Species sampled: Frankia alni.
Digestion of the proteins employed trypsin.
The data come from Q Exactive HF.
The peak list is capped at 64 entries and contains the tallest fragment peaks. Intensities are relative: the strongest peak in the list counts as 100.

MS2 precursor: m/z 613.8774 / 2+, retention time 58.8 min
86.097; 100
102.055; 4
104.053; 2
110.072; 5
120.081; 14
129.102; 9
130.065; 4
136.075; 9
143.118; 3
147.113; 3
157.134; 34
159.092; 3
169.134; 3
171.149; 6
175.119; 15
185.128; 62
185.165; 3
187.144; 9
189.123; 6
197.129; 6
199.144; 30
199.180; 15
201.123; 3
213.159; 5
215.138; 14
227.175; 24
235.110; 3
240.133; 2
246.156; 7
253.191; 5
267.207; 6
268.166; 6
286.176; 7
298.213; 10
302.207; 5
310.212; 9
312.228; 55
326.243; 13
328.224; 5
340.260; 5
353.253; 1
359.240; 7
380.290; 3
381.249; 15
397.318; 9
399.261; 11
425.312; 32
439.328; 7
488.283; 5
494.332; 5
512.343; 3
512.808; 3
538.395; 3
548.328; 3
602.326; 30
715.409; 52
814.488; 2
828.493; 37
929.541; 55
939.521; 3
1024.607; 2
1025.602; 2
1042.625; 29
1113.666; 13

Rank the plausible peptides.
IALTLLNELAR
Match confidence: confident, 99%

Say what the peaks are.
immonium L/I (86.097), immonium E (102.055), a2 (157.134), y1 (175.119), b2 (185.128), LT-CO internal (187.144), LT-H2O internal (197.129), LL-CO internal (199.180), LT internal (215.138), LL internal (227.175), y2 (246.156), ALT-H2O internal (268.166), ALT internal (286.176), b3 (298.213), LTL-H2O internal (310.212), LTL internal (328.224), y3 (359.240), b4-H2O (381.249), b4 (399.261), y4 (488.283), b5-H2O (494.332), b5 (512.343), y9-H2O 2+ (512.808), y10-H2O 2+ (548.328), y5 (602.326), y6 (715.409), y7 (828.493), y8 (929.541), y9-H2O (1024.607), y9-NH3 (1025.602), y9 (1042.625), y10 (1113.666)

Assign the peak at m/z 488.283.
m/z 488.283 is identified as y4, representing the last 4 residues (ELAR), charge 1+.

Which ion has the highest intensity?
m/z 86.097 = immonium L/I; the immonium ion of leucine or isoleucine.

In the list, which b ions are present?
b2, b3, b4 and b5.

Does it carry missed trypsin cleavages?
Zero.